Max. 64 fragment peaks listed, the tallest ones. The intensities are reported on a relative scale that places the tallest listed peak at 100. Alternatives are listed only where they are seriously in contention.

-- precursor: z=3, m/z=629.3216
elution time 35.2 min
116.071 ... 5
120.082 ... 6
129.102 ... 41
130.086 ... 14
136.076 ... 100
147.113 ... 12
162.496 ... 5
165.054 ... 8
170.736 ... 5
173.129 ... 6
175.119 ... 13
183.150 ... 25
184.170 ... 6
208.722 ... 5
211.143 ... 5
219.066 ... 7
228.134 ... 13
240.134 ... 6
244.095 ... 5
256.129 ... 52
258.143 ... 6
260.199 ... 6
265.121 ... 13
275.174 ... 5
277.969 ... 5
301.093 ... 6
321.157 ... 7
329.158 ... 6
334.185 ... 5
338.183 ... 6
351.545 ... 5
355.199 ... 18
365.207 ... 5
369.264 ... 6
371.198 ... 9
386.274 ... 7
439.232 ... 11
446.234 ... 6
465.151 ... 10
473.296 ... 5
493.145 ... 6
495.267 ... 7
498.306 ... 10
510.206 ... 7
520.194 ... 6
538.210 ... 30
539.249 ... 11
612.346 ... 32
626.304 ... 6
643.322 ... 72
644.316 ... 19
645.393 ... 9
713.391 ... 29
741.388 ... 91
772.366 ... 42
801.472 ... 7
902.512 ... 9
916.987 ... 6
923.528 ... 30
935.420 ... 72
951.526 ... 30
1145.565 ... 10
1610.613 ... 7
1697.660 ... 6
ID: RVLENEPIYEGFTYR [0.99]
PTMs: none
Calculated monoisotopic mass: 1884.9370 Da
Bond coverage: 10 of 14
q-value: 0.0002
Precursor neutral mass: 1884.943 Da
Order taken from the database: R1-L3, P7-I8, G11-F12
Assigned peaks: immonium F = 120.082, immonium Y = 136.076, y1 = 175.119, int(PI-CO) = 183.150, int(PI) = 211.143, int(EN) = 244.095, int(TY) = 265.121, y2-NH3 = 321.157, y2 = 338.183, b3 = 369.264, b6^2 = 371.198, y3 = 439.232, b4 = 498.306, b5 = 612.346, y5-NH3 = 626.304, y5 = 643.322, a6 = 713.391, b6 = 741.388, y6 = 772.366, a8 = 923.528, y7 = 935.420, b8 = 951.526, y9 = 1145.565

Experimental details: The sample analysed here came from Pyrococcus furiosus. Recorded for this sample: strain: HisOnly; material: His-tag affinity eluate from cell lysate; genotype: plasmid expressing 6xHis-tag only; treatment: pulldown bait: His-tag only (control); time: 12 hours growth; medium: half-strength SME with yeast extract, peptone, pyruvate; setting: 95 °C, anaerobic. enzyme=trypsin. What were the spectra measured on? Q Exactive HF.